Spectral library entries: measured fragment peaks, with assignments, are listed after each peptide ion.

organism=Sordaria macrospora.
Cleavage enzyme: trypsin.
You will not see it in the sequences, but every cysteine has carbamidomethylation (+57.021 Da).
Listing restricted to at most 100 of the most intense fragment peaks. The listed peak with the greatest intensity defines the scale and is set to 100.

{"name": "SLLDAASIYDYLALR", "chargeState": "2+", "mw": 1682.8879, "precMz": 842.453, "peak_list": [[120.079, 15], [126.467, 1], [136.076, 2, "imm. Y"], [159.077, 1, "int. AS"], [159.092, 4], [173.128, 39, "a2"], [175.119, 14, "y1"], [183.114, 1, "b2-H2O"], [187.071, 3, "int. DA"], [199.145, 1], [199.181, 3, "int. LL-CO"], [201.124, 40, "b2"], [203.101, 2], [212.103, 1], [213.087, 2], [227.139, 5], [227.175, 4, "int. LL"], [229.118, 9, "int. LD"], [231.098, 4], [249.124, 14], [254.150, 3], [256.093, 2], [258.110, 3, "int. DAA"], [269.186, 2], [274.102, 3], [277.118, 11], [288.205, 5, "y2"], [296.197, 3, "b3-H2O"], [300.155, 9, "int. LDA"], [314.207, 6, "b3"], [322.185, 1], [325.186, 4], [327.128, 5], [340.223, 1], [341.183, 2], [342.204, 6, "int. LLD"], [345.143, 1, "int. DAAS"], [348.191, 1, "int. YLA"], [359.240, 8, "y3"], [360.156, 2], [362.156, 1], [369.177, 14], [371.192, 3, "int. LDAA"], [383.228, 4], [387.186, 5], [395.194, 1], [411.222, 9, "b4-H2O"], [412.216, 4], [429.233, 8, "b4"], [440.213, 10], [442.160, 1, "int. YDY"], [454.267, 1], [455.248, 2], [458.226, 5], [472.326, 3, "y4"], [482.262, 8, "b5-H2O"], [500.273, 7, "b5"], [508.278, 1], [509.238, 2], [520.311, 2], [522.304, 9], [525.299, 1], [526.282, 1], [527.246, 3], [553.295, 5, "b6-H2O"], [569.297, 2], [571.304, 5, "b6"], [611.340, 2], [622.318, 1], [635.388, 35, "y5"], [640.327, 5, "b7-H2O"], [658.342, 2, "b7"], [669.367, 9], [682.377, 2], [750.416, 19, "y6"], [816.433, 2], [817.446, 2], [873.400, 1], [906.457, 1], [913.478, 83, "y7"], [930.485, 9], [1026.560, 38, "y8"], [1045.505, 10], [1095.578, 2, "y9-H2O"], [1113.595, 100, "y9"], [1166.598, 4], [1176.547, 10], [1177.550, 11], [1184.630, 64, "y10"], [1237.665, 2, "y11-H2O"], [1255.667, 34, "y11"], [1305.587, 1], [1306.595, 9], [1352.662, 3], [1370.692, 53, "y12"], [1406.631, 2], [1407.648, 12], [1408.672, 1], [1483.779, 13, "y13"], [1615.301, 1]]}
Confidence: 99%

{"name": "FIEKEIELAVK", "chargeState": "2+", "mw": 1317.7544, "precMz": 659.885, "peak_list": [[102.055, 2, "imm. E"], [109.594, 2], [120.081, 36, "imm. F"], [126.430, 2], [126.447, 2], [126.468, 3], [129.102, 37, "y1-H2O"], [130.086, 19, "y1-NH3"], [131.118, 10], [132.022, 1], [136.076, 3], [147.113, 38, "y1"], [175.120, 2], [212.140, 2], [215.139, 2], [225.123, 10], [228.170, 4, "y2-H2O"], [233.165, 100, "a2"], [240.134, 22, "int. EK-H2O"], [242.149, 33], [243.130, 2], [246.181, 22, "y2"], [258.144, 7, "int. EK"], [261.160, 31, "b2"], [293.625, 1], [317.217, 11, "y3"], [317.786, 1], [355.235, 5], [369.177, 3], [371.228, 4, "int. IEK"], [390.203, 9, "b3"], [430.300, 13, "y4"], [465.286, 12, "y8^2"], [482.261, 2], [485.261, 3, "int. EIEL"], [500.268, 2, "int. IEKE"], [501.780, 3, "b8^2"], [520.804, 16, "y9-H2O^2"], [529.811, 14, "y9^2"], [537.299, 2, "b9^2"], [556.292, 3], [559.342, 13, "y5"], [561.272, 4], [586.348, 10, "y10^2"], [591.340, 2], [594.286, 2], [611.307, 3], [613.353, 2], [629.322, 3, "b5-H2O"], [647.333, 11, "b5"], [662.326, 6], [672.427, 18, "y6"], [684.388, 4], [742.407, 4, "b6-H2O"], [760.426, 6, "b6"], [776.358, 8], [777.354, 15], [783.456, 13, "y7-H2O"], [795.425, 3], [801.471, 47, "y7"], [813.428, 6], [889.460, 16, "b7"], [894.489, 4], [912.503, 7], [929.565, 39, "y8"], [960.504, 5], [963.437, 26], [1002.546, 10, "b8"], [1040.596, 9, "y9-H2O"], [1058.610, 74, "y9"], [1073.589, 21, "b9"], [1076.512, 7], [1077.516, 29], [1172.647, 4, "b10"]]}
Confidence: 99%

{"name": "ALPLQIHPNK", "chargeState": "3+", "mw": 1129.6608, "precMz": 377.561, "peak_list": [[84.045, 2, "imm. Q-NH3"], [84.081, 7, "imm. K-NH3"], [86.097, 79, "imm. L/I"], [101.071, 5, "imm. Q"], [110.072, 12, "imm. H"], [129.102, 7, "y1-H2O"], [130.086, 3, "y1-NH3"], [131.118, 1], [147.113, 6, "y1"], [157.133, 100, "a2"], [179.608, 1, "y3^2"], [183.149, 49, "int. LP-CO"], [185.128, 23, "b2"], [193.098, 1], [196.975, 2], [211.144, 16, "int. LP"], [212.103, 9, "int. PN"], [214.154, 2, "int. LQ-CO"], [223.156, 2, "int. IH-CO"], [230.113, 2], [235.118, 5, "int. HP"], [242.149, 8, "int. LQ"], [244.130, 3, "y2-NH3"], [251.150, 1, "int. IH"], [261.156, 8, "y2"], [281.177, 5], [295.176, 2], [301.792, 1], [316.186, 7, "y8^3"], [323.170, 2], [331.153, 2], [339.202, 29, "int. PLQ"], [340.197, 1, "y3-H2O"], [341.182, 5, "y3-NH3"], [355.233, 1, "int. LQI"], [358.208, 45, "y3"], [359.703, 3], [360.194, 3, "y6-NH3^2"], [362.182, 4], [379.209, 12, "int. QIH"], [400.723, 2], [407.202, 1], [409.729, 1], [424.294, 1], [425.249, 6, "y7^2"], [449.238, 1], [452.285, 6, "int. LPLQ"], [464.297, 3], [473.778, 11, "y8^2"], [477.257, 9, "y4-H2O"], [492.291, 9, "int. LQIH"], [495.267, 10, "y4"], [520.286, 1], [561.349, 7], [589.343, 11, "int. PLQIH"], [608.351, 12, "y5"], [701.376, 1], [718.396, 10], [719.385, 13, "y6-NH3"], [721.384, 5], [736.409, 21, "y6"], [832.465, 2, "y7-NH3"], [849.490, 21, "y7"]]}
Confidence: 99%

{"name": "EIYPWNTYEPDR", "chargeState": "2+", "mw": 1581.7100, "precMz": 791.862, "peak_list": [[120.081, 2], [125.071, 6], [129.066, 1], [129.102, 2], [130.086, 1], [136.076, 45, "imm. Y"], [147.113, 2], [159.091, 7, "imm. W"], [175.119, 12, "y1"], [190.053, 2], [197.128, 5], [215.139, 41, "a2"], [225.123, 7, "b2-H2O"], [233.127, 4, "int. YP-CO"], [241.082, 2], [243.134, 29, "b2"], [256.144, 16, "int. PW-CO"], [261.123, 4, "int. YP"], [284.105, 1], [284.138, 18, "int. PW"], [301.129, 2, "int. WN"], [319.161, 2], [370.174, 3, "y3-NH3"], [387.199, 26, "y3"], [388.188, 2, "b3-H2O"], [398.182, 10, "int. PWN"], [406.191, 1, "b3"], [447.199, 1, "int. YPW"], [481.217, 2], [499.227, 3, "int. PWNT"], [516.241, 10, "y4"], [580.260, 4, "y9-H2O^2"], [580.752, 4, "y9-NH3^2"], [589.265, 19, "y9^2"], [644.286, 1], [662.288, 3, "y5-NH3"], [670.796, 9, "y10^2"], [679.303, 16, "y5"], [720.403, 2], [759.867, 2], [762.332, 2, "y6-H2O"], [773.322, 1], [780.348, 23, "y6"], [876.390, 5, "y7-H2O"], [877.368, 5, "y7-NH3"], [894.398, 53, "y7"], [936.422, 3], [1003.410, 1], [1063.453, 4, "y8-NH3"], [1064.525, 3], [1080.476, 31, "y8"], [1159.499, 4, "y9-H2O"], [1177.531, 100, "y9"], [1178.519, 6, "b9-H2O"], [1340.590, 16, "y10"], [1615.040, 1]]}
Confidence: 99%

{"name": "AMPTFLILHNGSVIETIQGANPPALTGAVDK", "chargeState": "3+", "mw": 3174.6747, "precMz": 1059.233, "peak_list": [[242.149, 2, "int. IQ"], [243.134, 2, "int. IE"], [257.124, 2, "int. QGA"], [262.140, 4, "y2"], [266.149, 2, "int. PPA"], [326.172, 9], [328.164, 1], [343.197, 2, "y3-H2O"], [344.182, 2, "y3-NH3"], [353.155, 2], [354.140, 1], [361.207, 2, "y3"], [371.168, 4, "int. QGAN"], [379.234, 3, "int. PPAL"], [459.259, 3, "int. PTFL"], [480.280, 2, "int. PPALT"], [489.266, 5, "y5"], [572.332, 1], [590.314, 11, "y6"], [608.335, 5], [661.336, 4, "b6"], [703.397, 6, "y7"], [707.412, 5], [721.396, 1], [774.432, 5], [822.437, 10], [840.441, 3], [845.443, 1], [850.436, 2], [854.450, 2], [871.486, 11, "y9"], [873.480, 2], [887.505, 1, "b8"], [933.476, 1], [940.471, 1], [950.526, 6, "y10-H2O"], [968.539, 100, "y10"], [1024.558, 3, "b9"], [1046.547, 3], [1048.528, 1], [1062.557, 1], [1064.559, 2], [1066.552, 1], [1080.571, 2], [1082.582, 18, "y11"], [1093.542, 2], [1138.585, 2], [1153.609, 7, "y12"], [1161.648, 6], [1162.628, 2], [1179.657, 6], [1180.644, 2], [1193.603, 1, "y13-NH3"], [1196.631, 1], [1210.639, 25, "y13"], [1264.630, 3], [1264.656, 2, "b12-H2O"], [1282.656, 4, "b12"], [1292.699, 2], [1292.737, 2], [1293.729, 2], [1306.675, 2], [1320.678, 1, "y14-H2O"], [1321.685, 7], [1338.695, 4, "y14"], [1339.718, 5], [1340.679, 2], [1363.722, 8, "b13-H2O"], [1365.706, 2], [1381.726, 15, "b13"], [1421.759, 5], [1423.774, 1], [1494.814, 15, "b14"], [1504.816, 6], [1505.798, 3], [1553.828, 1], [1623.866, 6, "b15"], [1625.829, 3], [1706.868, 1], [1707.895, 4], [1708.866, 2], [1725.896, 2], [1820.955, 2, "b17-NH3"], [1836.995, 1], [1837.947, 3], [2024.047, 4], [2208.142, 1, "b21"]]}
Confidence: 99%

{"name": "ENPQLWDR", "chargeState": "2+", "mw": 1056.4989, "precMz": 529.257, "peak_list": [[84.045, 25, "imm. E-H2O"], [84.081, 8], [86.097, 20, "imm. L/I"], [87.056, 5, "imm. N"], [101.071, 1, "imm. Q"], [102.055, 21, "a1"], [110.071, 1], [112.086, 2, "imm. R-NH3"], [115.087, 15], [120.081, 5], [126.458, 1], [126.480, 1], [129.065, 1], [129.103, 9], [130.086, 3], [136.076, 1], [139.050, 1], [147.113, 2], [157.061, 5], [157.097, 1], [157.133, 2], [166.050, 6], [175.119, 45, "y1"], [181.061, 12], [183.150, 1], [191.118, 2], [195.076, 1], [197.400, 3], [198.088, 3], [198.124, 9, "int. PQ-CO"], [199.071, 22], [199.107, 1], [209.055, 18], [213.087, 2], [216.098, 8, "a2"], [226.082, 36, "b2-H2O"], [226.118, 60, "int. PQ"], [227.066, 7, "b2-NH3"], [244.092, 15, "b2"], [248.160, 2], [259.121, 1], [273.118, 3, "y2-NH3"], [278.113, 2], [290.146, 19, "y2"], [306.107, 3], [311.206, 1], [315.178, 2], [317.176, 5], [323.133, 5, "b3-H2O"], [324.118, 4, "b3-NH3"], [339.202, 11, "int. PQL"], [340.161, 6, "int. NPQ"], [341.143, 2, "b3"], [350.183, 2, "y5-H2O^2"], [351.130, 2], [390.197, 1], [397.201, 1], [399.201, 19, "y6-NH3^2"], [407.714, 44, "y6^2"], [422.218, 1], [434.166, 7], [447.706, 2], [451.192, 7, "b4-H2O"], [452.175, 4, "b4-NH3"], [459.196, 4, "y3-NH3"], [460.240, 5], [476.224, 58, "y3"], [540.764, 1], [549.321, 1], [572.276, 2, "y4-NH3"], [589.310, 88, "y4"], [609.339, 1], [618.313, 1], [623.279, 2], [640.306, 1, "int. PQLWD"], [644.318, 2], [699.358, 2, "y5-H2O"], [700.342, 18, "y5-NH3"], [717.368, 37, "y5"], [779.386, 4], [797.385, 3], [814.420, 100, "y6"], [839.366, 2], [843.408, 2], [939.429, 7]]}
Confidence: 99%